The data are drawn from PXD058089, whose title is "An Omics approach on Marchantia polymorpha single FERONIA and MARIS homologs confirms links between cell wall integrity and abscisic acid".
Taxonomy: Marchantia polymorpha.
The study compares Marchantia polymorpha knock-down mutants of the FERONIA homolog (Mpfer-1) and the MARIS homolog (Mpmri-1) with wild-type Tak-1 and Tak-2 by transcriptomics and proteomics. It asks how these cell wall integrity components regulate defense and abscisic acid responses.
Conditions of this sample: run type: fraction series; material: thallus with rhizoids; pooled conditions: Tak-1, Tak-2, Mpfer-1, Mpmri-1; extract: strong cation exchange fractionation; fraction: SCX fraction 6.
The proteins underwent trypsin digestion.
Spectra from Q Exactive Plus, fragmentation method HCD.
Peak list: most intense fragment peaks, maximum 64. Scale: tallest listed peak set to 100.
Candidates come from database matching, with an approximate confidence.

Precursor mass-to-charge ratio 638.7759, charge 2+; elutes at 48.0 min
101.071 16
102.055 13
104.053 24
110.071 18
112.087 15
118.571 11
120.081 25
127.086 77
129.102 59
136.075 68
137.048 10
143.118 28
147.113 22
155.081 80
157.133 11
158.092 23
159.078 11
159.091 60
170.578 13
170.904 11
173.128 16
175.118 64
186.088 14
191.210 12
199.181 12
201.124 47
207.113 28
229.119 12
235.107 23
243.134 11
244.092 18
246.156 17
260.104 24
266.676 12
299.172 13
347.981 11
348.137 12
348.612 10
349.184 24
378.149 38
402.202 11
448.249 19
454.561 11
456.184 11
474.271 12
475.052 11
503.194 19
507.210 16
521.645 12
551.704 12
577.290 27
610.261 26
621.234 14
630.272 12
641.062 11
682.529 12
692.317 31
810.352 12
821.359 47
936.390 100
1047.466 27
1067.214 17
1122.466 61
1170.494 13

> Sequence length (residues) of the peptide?
11 amino acid residues.

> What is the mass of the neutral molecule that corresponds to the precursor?
Using (m/z − 1.00728) × 2, the mass is 1275.537 Da.

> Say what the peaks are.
[(175.118, "y1"), (349.184, "y3"), (448.249, "y4"), (577.290, "y5"), (692.317, "y6"), (821.359, "y7"), (936.390, "y8"), (1122.466, "y9"), (610.261, "y10 2+"), (155.081, "b2"), (456.184, "b4"), (158.092, "y1-NH3"), (127.086, "a2"), (201.124, "internal EV-CO"), (229.119, "internal EV"), (102.055, "immonium E"), (112.087, "immonium R-NH3"), (159.091, "immonium W")]

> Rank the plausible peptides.
GPWDEDEVSSR
Assignment confidence: 99%

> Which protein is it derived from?
Uncharacterized protein (Mp_3g04850, A0AAF6AXH8), residues 160 to 170 (not unique: other genes encoding it, 1).

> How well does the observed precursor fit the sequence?
Referenced to the computed m/z of 638.7757, the error is +0.4 ppm.